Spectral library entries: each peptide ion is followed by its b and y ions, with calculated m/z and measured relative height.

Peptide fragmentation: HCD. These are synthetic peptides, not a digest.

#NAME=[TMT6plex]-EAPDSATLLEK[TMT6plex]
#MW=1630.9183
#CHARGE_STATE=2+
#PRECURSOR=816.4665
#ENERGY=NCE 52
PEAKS
1. 359.213;100 = b1
2. 376.276;14 = y1
3. 430.250;27 = b2
4. 505.318;4 = y2
5. 527.303;1 = b3
6. 618.402;2 = y3
7. 642.330;17 = b4
8. 729.362;6 = b5
9. 800.399;3 = b6
10. 901.446;1 = b7

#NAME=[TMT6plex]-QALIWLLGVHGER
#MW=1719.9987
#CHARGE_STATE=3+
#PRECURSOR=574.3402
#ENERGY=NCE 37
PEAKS
1. 175.119;11 = y1
2. 249.625;18 = y4++
3. 299.159;3 = y5++
4. 304.162;1 = y2
5. 327.670;8 = y6++
6. 358.229;6 = b1
7. 361.183;14 = y3
8. 384.212;11 = y7++
9. 429.266;27 = b2
10. 440.754;2 = y8++
11. 498.242;25 = y4
12. 533.793;1 = y9++
13. 542.350;65 = b3
14. 597.310;9 = y5
15. 654.332;70 = y6
16. 655.434;100 = b4
17. 767.416;67 = y7
18. 841.513;48 = b5
19. 880.500;25 = y8
20. 954.597;14 = b6
21. 1066.579;11 = y9
22. 1124.703;3 = b8
23. 1179.663;1 = y10

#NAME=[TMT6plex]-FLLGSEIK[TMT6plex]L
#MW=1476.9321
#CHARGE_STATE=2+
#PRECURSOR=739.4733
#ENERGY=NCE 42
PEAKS
1. 377.239;100 = b1
2. 489.360;36 = y2
3. 490.323;62 = b2
4. 602.444;17 = y3
5. 603.407;23 = b3
6. 660.428;14 = b4
7. 673.926;3 = b8++
8. 731.486;5 = y4
9. 747.460;10 = b5
10. 818.518;6 = y5
11. 875.540;22 = y6
12. 876.503;29 = b6
13. 988.624;13 = y7
14. 1101.708;8 = y8

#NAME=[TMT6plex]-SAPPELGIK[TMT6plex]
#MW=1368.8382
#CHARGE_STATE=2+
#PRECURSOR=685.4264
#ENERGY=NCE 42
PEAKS
1. 317.202;100 = b1
2. 330.236;2 = y4++
3. 376.276;76 = y1
4. 388.239;80 = b2
5. 443.284;7 = y6++
6. 485.292;11 = b3
7. 489.360;17 = y2
8. 491.810;14 = y7++
9. 546.381;45 = y3
10. 659.465;32 = y4
11. 711.387;19 = b5
12. 788.508;11 = y5
13. 824.472;11 = b6
14. 881.493;10 = b7
15. 885.561;32 = y6
16. 982.613;35 = y7
17. 994.577;3 = b8
18. 1053.651;3 = y8

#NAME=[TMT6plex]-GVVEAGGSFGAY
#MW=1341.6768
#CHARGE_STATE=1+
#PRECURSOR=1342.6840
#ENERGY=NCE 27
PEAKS
1. 287.192;4 = b1
2. 386.260;21 = b2
3. 485.328;37 = b3
4. 614.371;74 = b4
5. 658.283;2 = y7
6. 685.408;65 = b5
7. 729.320;3 = y8
8. 742.430;32 = b6
9. 799.451;35 = b7
10. 858.363;2 = y9
11. 886.483;57 = b8
12. 957.431;4 = y10
13. 1033.552;57 = b9
14. 1090.573;52 = b10
15. 1161.610;100 = b11

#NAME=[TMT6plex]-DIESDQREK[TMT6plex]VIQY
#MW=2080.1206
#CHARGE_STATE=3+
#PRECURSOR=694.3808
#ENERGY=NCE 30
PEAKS
1. 310.140;2 = y2
2. 345.197;9 = b1
3. 458.281;5 = b2
4. 587.324;7 = b3
5. 646.880;100 = y8++
6. 674.356;4 = b4
7. 747.909;5 = y10++
8. 789.383;67 = b5
9. 868.973;4 = y12++

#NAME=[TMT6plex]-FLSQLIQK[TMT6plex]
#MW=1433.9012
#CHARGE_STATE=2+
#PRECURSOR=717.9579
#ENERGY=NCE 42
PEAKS
1. 376.276;52 = y1
2. 377.239;100 = b1
3. 490.323;42 = b2
4. 504.334;59 = y2
5. 577.355;33 = b3
6. 617.418;36 = y3
7. 705.413;64 = b4
8. 730.502;17 = y4
9. 818.497;42 = b5
10. 858.561;8 = y5
11. 931.581;17 = b6
12. 945.593;15 = y6
13. 1058.677;9 = y7
14. 1059.640;8 = b7

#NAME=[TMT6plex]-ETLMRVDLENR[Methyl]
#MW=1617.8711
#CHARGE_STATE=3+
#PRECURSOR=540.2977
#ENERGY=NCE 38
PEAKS
1. 189.135;45 = y1
2. 303.178;58 = y2
3. 359.213;13 = b1
4. 430.747;24 = b5++
5. 432.220;12 = y3
6. 458.254;3 = y7++
7. 460.260;20 = b2
8. 480.281;7 = b6++
9. 523.774;3 = y8++
10. 537.794;100 = b7++
11. 545.304;56 = y4
12. 573.345;47 = b3
13. 580.316;6 = y9++
14. 594.336;13 = b8++
15. 630.840;20 = y10++
16. 658.858;40 = b9++
17. 660.331;37 = y5
18. 704.385;16 = b4
19. 715.879;25 = b10++
20. 759.400;23 = y6

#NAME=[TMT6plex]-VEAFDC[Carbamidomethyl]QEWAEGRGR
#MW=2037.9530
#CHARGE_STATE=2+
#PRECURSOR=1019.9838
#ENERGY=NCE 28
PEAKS
1. 175.119;17 = y1
2. 232.140;10 = y2
3. 329.239;25 = b1
4. 445.263;34 = y4
5. 458.281;38 = b2
6. 529.318;23 = b3
7. 574.306;4 = y5
8. 624.781;23 = y10++
9. 645.343;4 = y6
10. 676.387;13 = b4
11. 791.414;100 = b5
12. 831.422;19 = y7
13. 855.868;7 = y14++
14. 904.417;8 = b13++
15. 932.928;19 = b14++
16. 951.444;9 = b6
17. 1079.503;9 = b7
18. 1208.546;28 = b8
19. 1248.554;56 = y10
20. 1394.625;11 = b9
21. 1465.662;7 = b10
22. 1581.686;7 = y13
23. 1594.704;13 = b11
24. 1807.827;4 = b13
25. 1864.849;6 = b14

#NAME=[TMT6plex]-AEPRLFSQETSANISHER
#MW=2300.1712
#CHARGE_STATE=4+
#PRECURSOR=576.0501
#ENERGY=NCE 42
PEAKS
1. 175.119;52 = y1
2. 221.114;16 = y3++
3. 264.630;9 = y4++
4. 301.207;15 = b1
5. 304.162;22 = y2
6. 321.172;3 = y5++
7. 342.206;12 = b4++
8. 398.748;6 = b5++
9. 430.250;60 = b2
10. 441.220;34 = y3
11. 472.282;20 = b6++
12. 515.798;26 = b7++
13. 528.253;100 = y4
14. 579.827;58 = b8++
15. 641.337;28 = y5
16. 644.348;59 = b9++
17. 694.872;20 = b10++
18. 738.388;33 = b11++
19. 755.379;27 = y6
20. 773.907;14 = b12++
21. 826.417;10 = y7
22. 830.928;20 = b13++
23. 913.449;9 = y8
24. 1014.496;4 = y9

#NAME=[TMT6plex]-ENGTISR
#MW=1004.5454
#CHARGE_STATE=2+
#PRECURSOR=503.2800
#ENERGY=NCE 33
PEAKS
1. 175.119;100 = y1
2. 359.213;33 = b1
3. 473.256;20 = b2
4. 530.277;10 = b3
5. 533.304;14 = y5
6. 631.325;84 = b4
7. 647.347;42 = y6
8. 744.409;62 = b5
9. 831.441;57 = b6

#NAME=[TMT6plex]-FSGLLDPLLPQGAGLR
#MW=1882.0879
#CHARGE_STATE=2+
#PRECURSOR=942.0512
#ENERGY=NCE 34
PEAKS
1. 175.119;5 = y1
2. 377.239;11 = b1
3. 464.271;6 = b2
4. 473.283;2 = y5
5. 521.292;6 = b3
6. 634.376;14 = b4
7. 698.394;17 = y7
8. 747.460;10 = b5
9. 811.478;3 = y8
10. 862.487;79 = b6
11. 924.562;1 = y9
12. 959.540;1 = b7
13. 1021.615;100 = y10
14. 1072.624;6 = b8
15. 1136.642;6 = y11
16. 1185.708;10 = b9
17. 1249.726;4 = y12
18. 1419.832;3 = y14
19. 1506.864;6 = y15

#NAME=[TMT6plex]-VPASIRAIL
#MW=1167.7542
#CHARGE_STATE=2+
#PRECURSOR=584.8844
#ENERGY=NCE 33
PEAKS
1. 245.186;2 = y2
2. 329.239;95 = b1
3. 420.769;2 = y8++
4. 427.276;16 = b6++
5. 462.795;7 = b7++
6. 497.328;2 = b3
7. 519.337;14 = b8++
8. 672.440;2 = y6
9. 697.445;3 = b5
10. 743.477;2 = y7
11. 840.530;100 = y8